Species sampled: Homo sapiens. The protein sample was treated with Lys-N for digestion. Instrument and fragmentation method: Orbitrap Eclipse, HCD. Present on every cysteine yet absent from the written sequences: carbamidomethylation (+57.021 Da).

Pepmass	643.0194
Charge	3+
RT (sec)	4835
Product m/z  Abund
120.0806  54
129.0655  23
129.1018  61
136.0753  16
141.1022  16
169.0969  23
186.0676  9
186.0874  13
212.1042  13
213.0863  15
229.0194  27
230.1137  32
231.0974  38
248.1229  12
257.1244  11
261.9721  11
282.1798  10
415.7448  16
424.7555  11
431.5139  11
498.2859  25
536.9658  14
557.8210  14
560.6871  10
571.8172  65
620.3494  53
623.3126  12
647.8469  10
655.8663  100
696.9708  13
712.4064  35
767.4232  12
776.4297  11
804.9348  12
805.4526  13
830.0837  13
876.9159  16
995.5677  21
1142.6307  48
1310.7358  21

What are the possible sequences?
1. KPALLHSTFFPALQGAQT (confidence 0.99)

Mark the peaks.
120.0806 is immonium F; 129.0655 is int. GA; 141.1022 is int. PA-CO; 169.0969 is int. PA; 186.0874 is int. QG; 230.1137 is y2-H2O; 231.0974 is y2-NH3; 248.1229 is y2; 257.1244 is int. QGA; 282.1798 is int. PAL; 415.7448 is b8-H2O++; 424.7555 is b8++; 498.2859 is b9++; 571.8172 is b10++; 620.3494 is b11++; 655.8663 is b12++; 712.4064 is b13++; 767.4232 is b14-H2O++; 776.4297 is b14++; 804.9348 is b15++; 995.5677 is b9; 1142.6307 is b10; 1310.7358 is b12

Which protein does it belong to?
Tryptophan--tRNA ligase, cytoplasmic (WARS1, P23381), residues 331 to 348.